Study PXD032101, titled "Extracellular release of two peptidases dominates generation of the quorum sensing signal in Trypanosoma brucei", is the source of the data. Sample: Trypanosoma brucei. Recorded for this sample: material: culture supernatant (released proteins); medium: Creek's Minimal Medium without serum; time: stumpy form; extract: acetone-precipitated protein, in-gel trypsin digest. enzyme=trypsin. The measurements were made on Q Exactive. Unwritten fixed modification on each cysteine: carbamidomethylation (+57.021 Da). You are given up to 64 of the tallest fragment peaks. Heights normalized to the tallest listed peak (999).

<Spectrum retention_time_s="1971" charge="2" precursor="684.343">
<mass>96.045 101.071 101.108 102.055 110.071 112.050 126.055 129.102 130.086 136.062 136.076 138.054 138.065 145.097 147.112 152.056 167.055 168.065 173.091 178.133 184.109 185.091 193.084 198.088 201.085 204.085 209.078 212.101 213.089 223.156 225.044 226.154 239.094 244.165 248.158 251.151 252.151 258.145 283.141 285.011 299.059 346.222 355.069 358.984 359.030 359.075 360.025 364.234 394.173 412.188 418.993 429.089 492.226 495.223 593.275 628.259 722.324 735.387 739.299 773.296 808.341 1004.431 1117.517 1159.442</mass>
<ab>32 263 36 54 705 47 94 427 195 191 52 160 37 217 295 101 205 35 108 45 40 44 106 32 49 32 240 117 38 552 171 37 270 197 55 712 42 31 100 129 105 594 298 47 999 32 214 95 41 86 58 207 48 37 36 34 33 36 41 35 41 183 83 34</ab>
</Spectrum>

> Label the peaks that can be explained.
y1 = 147.112; y2 = 248.158; y4 = 492.226; y5 = 593.275; y6 = 722.324; y9 = 1004.431; y10 = 1117.517; b2 = 251.151; b3 = 364.234; y1-H2O = 129.102; y1-NH3 = 130.086; b3-H2O = 346.222; a2 = 223.156; int(PNA) = 283.141; K immonium = 101.108; E immonium = 102.055; H immonium = 110.071

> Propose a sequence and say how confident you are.
HLLPNAETDETK
Probability correct: 99%